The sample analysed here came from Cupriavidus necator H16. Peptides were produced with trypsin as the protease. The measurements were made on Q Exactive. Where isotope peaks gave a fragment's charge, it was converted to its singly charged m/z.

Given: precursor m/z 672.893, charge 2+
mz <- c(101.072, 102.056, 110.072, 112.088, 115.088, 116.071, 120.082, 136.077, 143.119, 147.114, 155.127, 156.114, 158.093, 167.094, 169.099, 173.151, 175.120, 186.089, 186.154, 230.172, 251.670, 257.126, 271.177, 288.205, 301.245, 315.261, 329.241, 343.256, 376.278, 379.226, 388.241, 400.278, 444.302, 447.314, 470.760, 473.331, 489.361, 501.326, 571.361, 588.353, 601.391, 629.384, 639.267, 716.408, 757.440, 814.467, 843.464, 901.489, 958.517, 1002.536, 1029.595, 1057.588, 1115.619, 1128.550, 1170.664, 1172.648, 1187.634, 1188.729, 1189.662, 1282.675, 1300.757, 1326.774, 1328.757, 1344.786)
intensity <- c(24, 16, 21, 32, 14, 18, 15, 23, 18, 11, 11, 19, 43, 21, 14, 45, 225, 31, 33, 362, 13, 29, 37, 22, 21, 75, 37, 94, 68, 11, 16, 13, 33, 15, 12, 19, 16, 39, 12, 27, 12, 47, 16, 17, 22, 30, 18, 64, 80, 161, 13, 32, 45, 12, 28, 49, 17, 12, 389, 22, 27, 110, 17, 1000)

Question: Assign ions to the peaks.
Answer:
mz,ion
101.072,imm. Q
112.088,imm. R-NH3
158.093,y1-NH3
175.120,y1
230.172,tag ion
271.177,y2-NH3
288.205,y2
315.261,a1
343.256,b1
444.302,b2
473.331,a3
501.326,b3
588.353,y6
601.391,a4
629.384,b4
716.408,y7
757.440,b5
814.467,b6
901.489,b7
958.517,b8
1002.536,y10
1029.595,a9
1057.588,b9
1170.664,b10
1344.786,parent

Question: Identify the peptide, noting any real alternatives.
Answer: (tmt)-ITGQQGSGVLR [99%]

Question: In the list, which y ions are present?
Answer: y1, y2, y6, y7 and y10.

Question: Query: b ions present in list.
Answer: b1, b2, b3, b4, b5, b6, b7, b8, b9 and b10.